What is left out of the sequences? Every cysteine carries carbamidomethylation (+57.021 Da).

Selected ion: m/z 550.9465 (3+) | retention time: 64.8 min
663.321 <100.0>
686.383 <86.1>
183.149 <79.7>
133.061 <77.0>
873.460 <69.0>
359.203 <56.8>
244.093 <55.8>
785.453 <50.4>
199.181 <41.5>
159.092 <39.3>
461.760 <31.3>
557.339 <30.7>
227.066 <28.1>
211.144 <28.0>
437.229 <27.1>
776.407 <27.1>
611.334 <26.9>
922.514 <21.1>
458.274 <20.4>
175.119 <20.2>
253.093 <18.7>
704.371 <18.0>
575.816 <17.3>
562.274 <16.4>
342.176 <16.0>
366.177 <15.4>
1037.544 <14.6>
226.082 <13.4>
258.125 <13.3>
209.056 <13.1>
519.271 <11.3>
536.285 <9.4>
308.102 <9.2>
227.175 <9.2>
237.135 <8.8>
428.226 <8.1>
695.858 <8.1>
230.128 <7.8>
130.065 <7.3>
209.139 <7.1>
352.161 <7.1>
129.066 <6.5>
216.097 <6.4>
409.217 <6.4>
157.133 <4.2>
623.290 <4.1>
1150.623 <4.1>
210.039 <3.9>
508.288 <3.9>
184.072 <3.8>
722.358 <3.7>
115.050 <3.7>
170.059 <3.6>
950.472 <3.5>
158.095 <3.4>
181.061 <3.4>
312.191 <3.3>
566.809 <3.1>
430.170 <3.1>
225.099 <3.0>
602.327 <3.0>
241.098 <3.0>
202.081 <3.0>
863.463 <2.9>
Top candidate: DQWALDHVEVVPSR
Confidence in the match: 99%
PTMs: none; Theoretical neutral mass: 1649.8162 Da; Precursor error: +0.9 ppm; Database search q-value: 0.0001; Protein match: Reelin (DPMN_131701, A0A9D4FR46); Protein's organism: Dreissena polymorpha
Fragment ions: 175.119: y1; 359.203: y3; 458.274: y4; 557.339: y5; 686.383: y6; 785.453: y7; 922.514: y8; 461.760: y8++; 1037.544: y9; 519.271: y9++; 1150.623: y10; 575.816: y10++; 611.334: y11++; 704.371: y12++; 244.093: b2; 430.170: b3; 158.095: y1-NH3; 342.176: y3-NH3; 566.809: y10-H2O++; 602.327: y11-H2O++; 695.858: y12-NH3++; 226.082: b2-H2O; 227.066: b2-NH3; 216.097: a2; 209.139: int HV-CO; 225.099: int DH-CO; 230.128: int WA-CO; 237.135: int HV; 253.093: int DH; 258.125: int WA; 352.161: int DHV; 366.177: int LDH; 159.092: imm W

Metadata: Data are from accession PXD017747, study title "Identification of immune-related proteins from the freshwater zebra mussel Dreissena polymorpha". Organism: Dreissena polymorpha. The protein sample was treated with trypsin for digestion. For these measurements the instrument was Q Exactive HF.